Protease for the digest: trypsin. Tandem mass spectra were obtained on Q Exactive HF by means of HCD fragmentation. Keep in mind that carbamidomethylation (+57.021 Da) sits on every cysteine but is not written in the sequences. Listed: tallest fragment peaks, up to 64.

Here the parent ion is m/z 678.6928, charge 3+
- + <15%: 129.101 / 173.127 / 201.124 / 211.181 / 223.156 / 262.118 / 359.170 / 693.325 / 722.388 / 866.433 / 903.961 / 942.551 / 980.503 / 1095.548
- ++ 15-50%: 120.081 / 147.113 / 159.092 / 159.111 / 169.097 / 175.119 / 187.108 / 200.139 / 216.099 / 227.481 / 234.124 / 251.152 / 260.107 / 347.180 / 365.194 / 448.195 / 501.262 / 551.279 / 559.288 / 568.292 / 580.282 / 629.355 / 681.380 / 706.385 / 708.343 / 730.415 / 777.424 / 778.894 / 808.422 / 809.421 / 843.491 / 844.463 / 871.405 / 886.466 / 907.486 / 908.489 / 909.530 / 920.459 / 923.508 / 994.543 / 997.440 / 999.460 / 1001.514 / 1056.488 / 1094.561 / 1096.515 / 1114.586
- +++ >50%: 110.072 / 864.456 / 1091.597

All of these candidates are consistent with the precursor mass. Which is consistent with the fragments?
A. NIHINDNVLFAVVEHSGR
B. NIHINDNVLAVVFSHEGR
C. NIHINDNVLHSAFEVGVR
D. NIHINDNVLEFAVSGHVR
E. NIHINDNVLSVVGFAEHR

Select C (NIHINDNVLHSAFEVGVR). Compare the matched b and y ions: 8 for A, 8 for B, 10 for C, 8 for D and 8 for E.

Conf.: secure
Ion assignments: 175.119 [y1], 706.385 [y6], 777.424 [y7], 864.456 [y8], 1001.514 [y9], 501.262 [y9++], 778.894 [y14++], 903.961 [y16++], 365.194 [b3], 920.459 [b8], 347.180 [b3-H2O], 200.139 [a2], 110.072 [imm(H)], 120.081 [imm(F)]
Apparently also in the isolation window: KISSVQSIVPALEIANAHR (3+, m/z 678.39): 568.292 [y5], 681.380 [y6], 843.491 [b8], 923.508 [y8], 994.543 [y9], 1091.597 [y10]